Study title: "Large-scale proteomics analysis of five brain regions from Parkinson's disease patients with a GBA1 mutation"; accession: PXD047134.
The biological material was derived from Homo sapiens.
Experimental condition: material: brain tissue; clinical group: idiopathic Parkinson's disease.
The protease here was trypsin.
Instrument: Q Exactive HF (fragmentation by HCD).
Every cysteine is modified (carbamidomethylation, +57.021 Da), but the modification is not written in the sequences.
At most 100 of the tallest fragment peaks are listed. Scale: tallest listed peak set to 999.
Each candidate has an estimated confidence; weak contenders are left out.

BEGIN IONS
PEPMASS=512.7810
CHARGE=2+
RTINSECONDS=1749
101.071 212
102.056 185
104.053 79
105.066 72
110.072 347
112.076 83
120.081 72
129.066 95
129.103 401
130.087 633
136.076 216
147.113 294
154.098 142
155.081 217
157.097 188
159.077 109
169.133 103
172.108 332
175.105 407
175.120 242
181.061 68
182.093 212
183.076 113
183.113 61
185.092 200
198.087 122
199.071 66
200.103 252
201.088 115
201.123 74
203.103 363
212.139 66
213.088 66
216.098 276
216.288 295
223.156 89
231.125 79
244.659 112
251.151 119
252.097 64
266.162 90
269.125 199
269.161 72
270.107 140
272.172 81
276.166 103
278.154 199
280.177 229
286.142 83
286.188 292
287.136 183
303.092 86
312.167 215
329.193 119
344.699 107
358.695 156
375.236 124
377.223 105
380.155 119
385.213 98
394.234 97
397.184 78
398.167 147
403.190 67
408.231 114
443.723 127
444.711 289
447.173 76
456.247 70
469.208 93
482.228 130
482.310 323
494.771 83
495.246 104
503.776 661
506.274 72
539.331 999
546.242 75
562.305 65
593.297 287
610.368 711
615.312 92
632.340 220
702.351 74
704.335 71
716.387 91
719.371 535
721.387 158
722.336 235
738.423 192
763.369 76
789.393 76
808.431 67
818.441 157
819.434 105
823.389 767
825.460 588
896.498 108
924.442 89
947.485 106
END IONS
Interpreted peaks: {"y2+ +PR(me)": 286.188, "y4+ +PV": 482.310, "y5+ +G": 539.331, "y6+ +A": 610.368, "y7+ +Q": 738.423, "y8+ +S": 825.460, "y9+ +A": 896.498, "b2+ +QA": 200.103, "b3+ +S": 287.136, "y2-NH3+": 269.161, "y8-NH3+": 808.431, "b2-H2O+": 182.093, "b2-NH3+": 183.076, "b3-H2O+": 269.125, "b3-NH3+": 270.107, "b4-H2O+": 397.184, "b4-NH3+": 398.167, "b5-NH3+": 469.208, "a1+": 101.071, "a2+": 172.108, "parent-H2O++": 503.776}
Candidate sequences:
1. QASQAGPVPR(me) [leaning, 80%]
2. something unlisted [doubtful, 20%]
Observed mass: 1023.547 Da